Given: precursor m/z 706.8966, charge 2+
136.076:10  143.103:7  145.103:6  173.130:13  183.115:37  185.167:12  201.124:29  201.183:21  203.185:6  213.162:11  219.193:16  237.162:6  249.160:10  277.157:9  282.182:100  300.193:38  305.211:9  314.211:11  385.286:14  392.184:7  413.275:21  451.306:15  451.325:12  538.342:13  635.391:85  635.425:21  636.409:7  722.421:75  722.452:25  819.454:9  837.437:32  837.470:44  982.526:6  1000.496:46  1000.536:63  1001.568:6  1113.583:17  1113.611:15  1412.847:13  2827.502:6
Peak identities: {"451.325": "y1", "538.342": "y2", "635.391": "y3", "722.421": "y4", "837.470": "y5", "1000.536": "y6", "1113.611": "y7", "201.124": "b2", "300.193": "b3", "413.275": "b4", "819.454": "y5-H2O", "982.526": "y6-H2O", "183.115": "b2-H2O", "282.182": "b3-H2O", "173.130": "a2", "185.167": "int VI-CO", "213.162": "int VI", "249.160": "int IY-CO", "277.157": "int IY", "392.184": "int IYD", "136.076": "imm. Y", "305.211": "intact tag"}
Proposed sequence: VTVIYDSPSK[iTRAQ8plex] - almost certain
Mods: an iTRAQ 8-plex tag on K10; Elemental formula: C57[13C]7H105N14[15N]O20; Calculated monoisotopic mass: 1411.7866 Da; Precursor mass error: -5.6 ppm; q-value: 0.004; Observed mass: 1411.779 Da

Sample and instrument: The sample was sourced from Arachis hypogaea. Conditions of this sample: run type: fraction series; material: shell; extract: high-pH reversed-phase peptide fraction; itraq channels: mixed treatment conditions. Peptides were produced with trypsin as the protease. The data come from TripleTOF 5600.